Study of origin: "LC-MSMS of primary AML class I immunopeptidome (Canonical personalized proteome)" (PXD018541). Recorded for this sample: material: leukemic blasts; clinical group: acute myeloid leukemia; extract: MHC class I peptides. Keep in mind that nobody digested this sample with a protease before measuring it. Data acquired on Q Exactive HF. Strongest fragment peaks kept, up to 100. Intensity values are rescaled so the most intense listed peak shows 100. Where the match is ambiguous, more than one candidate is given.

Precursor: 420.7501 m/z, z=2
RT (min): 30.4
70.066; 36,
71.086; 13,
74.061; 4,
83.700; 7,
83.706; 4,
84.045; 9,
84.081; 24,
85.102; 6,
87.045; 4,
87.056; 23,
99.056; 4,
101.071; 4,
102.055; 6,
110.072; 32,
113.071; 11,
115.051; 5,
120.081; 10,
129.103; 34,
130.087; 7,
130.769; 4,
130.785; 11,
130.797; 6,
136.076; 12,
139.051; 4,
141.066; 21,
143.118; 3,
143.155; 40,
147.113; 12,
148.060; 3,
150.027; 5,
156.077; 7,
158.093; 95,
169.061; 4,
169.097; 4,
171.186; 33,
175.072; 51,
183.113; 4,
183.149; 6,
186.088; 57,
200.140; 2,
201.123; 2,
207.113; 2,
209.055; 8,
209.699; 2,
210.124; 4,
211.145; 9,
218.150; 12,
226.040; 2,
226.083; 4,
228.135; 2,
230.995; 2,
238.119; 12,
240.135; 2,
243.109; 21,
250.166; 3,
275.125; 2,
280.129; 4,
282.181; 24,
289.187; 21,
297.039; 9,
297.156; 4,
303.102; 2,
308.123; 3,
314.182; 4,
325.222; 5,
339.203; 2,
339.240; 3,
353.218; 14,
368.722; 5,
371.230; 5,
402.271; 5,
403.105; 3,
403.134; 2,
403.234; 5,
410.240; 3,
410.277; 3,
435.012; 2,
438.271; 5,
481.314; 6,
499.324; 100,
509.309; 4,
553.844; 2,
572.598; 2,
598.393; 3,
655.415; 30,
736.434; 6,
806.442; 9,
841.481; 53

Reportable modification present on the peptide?
The answer is no.

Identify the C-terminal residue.
K (lysine).

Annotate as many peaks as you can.
70.07 = immonium P | 84.08 = immonium K-NH3 | 87.06 = a1 | 129.10 = y1-H2O | 130.09 = y1-NH3 | 147.11 = y1 | 158.09 = a2 | 169.06 = b2-NH3 | 183.15 = PL-CO internal | 186.09 = b2 | 200.14 = y2-H2O | 201.12 = y2-NH3 | 211.15 = PL internal | 218.15 = y2 | 226.08 = b3-NH3 | 228.14 = AGV internal | 243.11 = b3 | 250.17 = y5++ | 282.18 = PLA internal | 289.19 = y3 | 353.22 = PLAA internal | 402.27 = y4 | 499.32 = y5 | 598.39 = y6 | 655.42 = y7

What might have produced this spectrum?
NAGVPLAAK, 0.99

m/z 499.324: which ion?
The identity of the m/z 499.324 peak is y5: the last 5 residues (PLAAK), charge 1+.

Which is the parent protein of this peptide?
Nuclear apoptosis-inducing factor 1 (NAIF1, Q69YI7), residues 36 to 44.

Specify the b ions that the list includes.
b2 and b3.

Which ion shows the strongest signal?
The m/z 499.324 peak is y5, meaning the last 5 residues (PLAAK), charge 1+.